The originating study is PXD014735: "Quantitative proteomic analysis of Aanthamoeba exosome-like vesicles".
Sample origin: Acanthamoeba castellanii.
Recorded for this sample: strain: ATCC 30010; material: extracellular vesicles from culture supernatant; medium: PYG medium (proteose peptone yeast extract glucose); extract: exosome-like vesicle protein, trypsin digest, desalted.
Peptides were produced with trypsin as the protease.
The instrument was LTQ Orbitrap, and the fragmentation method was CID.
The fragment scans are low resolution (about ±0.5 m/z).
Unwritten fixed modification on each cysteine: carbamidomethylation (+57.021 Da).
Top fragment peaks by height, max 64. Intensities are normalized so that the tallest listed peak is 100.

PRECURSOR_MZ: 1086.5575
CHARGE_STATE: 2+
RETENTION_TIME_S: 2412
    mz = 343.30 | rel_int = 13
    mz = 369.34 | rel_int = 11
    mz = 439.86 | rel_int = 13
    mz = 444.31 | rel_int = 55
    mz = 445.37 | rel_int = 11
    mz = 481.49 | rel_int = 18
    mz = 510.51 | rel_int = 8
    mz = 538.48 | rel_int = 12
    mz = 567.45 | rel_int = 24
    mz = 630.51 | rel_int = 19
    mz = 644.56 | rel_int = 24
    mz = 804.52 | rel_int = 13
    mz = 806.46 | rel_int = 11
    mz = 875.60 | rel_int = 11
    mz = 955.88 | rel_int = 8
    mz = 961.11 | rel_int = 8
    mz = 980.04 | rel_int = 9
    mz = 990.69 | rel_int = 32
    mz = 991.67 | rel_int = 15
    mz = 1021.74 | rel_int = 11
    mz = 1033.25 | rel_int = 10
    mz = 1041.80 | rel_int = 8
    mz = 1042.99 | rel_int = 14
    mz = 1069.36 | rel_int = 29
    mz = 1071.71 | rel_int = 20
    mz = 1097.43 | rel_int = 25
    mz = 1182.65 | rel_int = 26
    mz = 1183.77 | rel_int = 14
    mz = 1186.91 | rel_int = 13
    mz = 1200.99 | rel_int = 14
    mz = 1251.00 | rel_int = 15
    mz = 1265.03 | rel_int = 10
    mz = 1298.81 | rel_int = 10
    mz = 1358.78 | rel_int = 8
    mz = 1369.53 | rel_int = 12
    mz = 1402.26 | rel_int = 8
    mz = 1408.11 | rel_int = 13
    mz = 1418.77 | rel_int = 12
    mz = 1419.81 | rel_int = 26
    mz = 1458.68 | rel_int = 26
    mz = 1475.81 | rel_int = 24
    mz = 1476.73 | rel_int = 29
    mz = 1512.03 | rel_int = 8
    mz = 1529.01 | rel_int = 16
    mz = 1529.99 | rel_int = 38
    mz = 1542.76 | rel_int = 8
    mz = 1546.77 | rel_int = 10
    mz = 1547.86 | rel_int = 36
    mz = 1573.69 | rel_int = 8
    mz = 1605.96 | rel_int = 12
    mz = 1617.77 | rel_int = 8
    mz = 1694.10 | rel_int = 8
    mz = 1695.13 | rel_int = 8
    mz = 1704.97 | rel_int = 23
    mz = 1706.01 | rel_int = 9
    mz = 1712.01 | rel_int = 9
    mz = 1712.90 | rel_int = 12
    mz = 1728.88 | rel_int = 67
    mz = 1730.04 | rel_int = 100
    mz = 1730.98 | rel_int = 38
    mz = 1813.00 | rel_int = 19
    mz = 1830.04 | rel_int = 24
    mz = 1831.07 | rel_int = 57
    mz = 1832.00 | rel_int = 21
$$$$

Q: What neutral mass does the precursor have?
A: 2171.100 Da [(m/z − 1.00728) × 2].

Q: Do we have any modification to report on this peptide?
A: The answer is no.

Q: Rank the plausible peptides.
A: GIVVVSAAGNSNIDACTVTPAR (secure, 99%)

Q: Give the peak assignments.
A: [(1728.88, "b18"), (444.31, "y4"), (990.69, "y9"), (1182.65, "b13"), (1475.81, "y14"), (1830.04, "b19"), (644.56, "y6"), (1704.97, "y17"), (1813.00, "b19-NH3"), (1529.01, "b16"), (991.67, "y9 isotope"), (1183.77, "b13 isotope"), (343.30, "y3"), (804.52, "y7"), (1418.77, "y13"), (445.37, "y4 isotope"), (875.60, "y8"), (369.34, "b4"), (1546.77, "y15"), (1712.01, "b18-NH3"), (1706.01, "y17 isotope"), (1617.77, "y16"), (955.88, "b11")]

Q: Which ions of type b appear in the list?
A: b4, b11, b13, b16, b18 and b19.

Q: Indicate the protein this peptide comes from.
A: Peptidase, S8/S53 subfamily protein (ACA1_316750, L8GLP0), residues 193 to 214.

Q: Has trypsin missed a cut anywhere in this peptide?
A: There are none.